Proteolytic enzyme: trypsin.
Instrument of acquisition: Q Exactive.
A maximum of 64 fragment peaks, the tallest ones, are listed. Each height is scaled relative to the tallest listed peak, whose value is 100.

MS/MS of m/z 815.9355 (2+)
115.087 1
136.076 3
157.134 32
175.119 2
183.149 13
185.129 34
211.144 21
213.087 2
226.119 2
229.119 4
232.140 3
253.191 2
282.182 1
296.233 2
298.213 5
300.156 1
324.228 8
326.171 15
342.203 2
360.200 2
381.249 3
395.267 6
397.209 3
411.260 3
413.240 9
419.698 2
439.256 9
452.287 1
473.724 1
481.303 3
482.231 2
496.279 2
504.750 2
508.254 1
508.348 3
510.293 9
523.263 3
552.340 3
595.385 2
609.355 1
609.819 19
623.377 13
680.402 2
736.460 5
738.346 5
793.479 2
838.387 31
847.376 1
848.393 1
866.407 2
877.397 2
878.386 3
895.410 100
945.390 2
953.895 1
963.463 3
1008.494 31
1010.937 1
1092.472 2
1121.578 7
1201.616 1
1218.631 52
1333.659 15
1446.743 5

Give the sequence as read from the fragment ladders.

The precursor at m/z 815.9355 with charge 2+ has a neutral mass of 1629.856 Da.

y ladder, read from the C-terminal end, beginning with water plus a proton (19.018):
y1 175.119: +156.101 = R
y2 232.140: +57.021 = G
y3 360.200: +128.060 = Q
y4 523.263: +163.063 = Y
y? 838.387: +315.124 = maybe E + W; order not shown
y? 895.410: +57.023 = G
y? 1008.494: +113.084 = L/I
y? 1121.578: +113.084 = L/I
y? 1218.631: +97.053 = P
y? 1333.659: +115.028 = D
y? 1446.743: +113.084 = L/I
Beyond the last y ion, up to the whole peptide (MH+): 184.12 = maybe A + L/I; order not shown

b fragments, read from the N-terminus, starting with one proton (1.007):
b2 185.129: +184.122 = maybe A + L/I; order not shown
b3 298.213: +113.084 = L/I
b4 413.240: +115.027 = D
b5 510.293: +97.053 = P
b6 623.377: +113.084 = L/I
b7 736.460: +113.083 = L/I
b8 793.479: +57.019 = G

Reading, N- to C-terminus: [184.122 Da]LDPLLG[315.124 Da]YQGR (unresolved stretches are given as masses). Leu and Ile weigh the same, so both are written L.

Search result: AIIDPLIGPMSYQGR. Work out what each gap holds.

The gap of 184.122 is AI, calculated 184.121.
The gap of 315.124 is PMS, calculated 315.125.
Peptide mass: 1629.855 Da (calculated).

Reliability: 99%
Fragment assignments: 136.076 immonium Y, 157.134 a2+, 175.119 y1+, 183.149 int PL-CO, 185.129 b2+, 211.144 int PL, 213.087 int DP, 229.119 int ID, 232.140 y2+, 298.213 b3+, 324.228 int PLI, 326.171 int IDP, 342.203 int IID, 360.200 y3+, 381.249 int PLIG, 413.240 b4+, 419.698 y7++, 439.256 int IIDP, 504.750 y9++, 510.293 b5+, 523.263 y4+, 595.385 a6+, 609.819 y11++, 623.377 b6+, 736.460 b7+, 793.479 b8+, 838.387 y7+, 877.397 y8-H2O+, 878.386 y8-NH3+, 895.410 y8+, 1008.494 y9+, 1121.578 y10+, 1218.631 y11+, 1333.659 y12+, 1446.743 y13+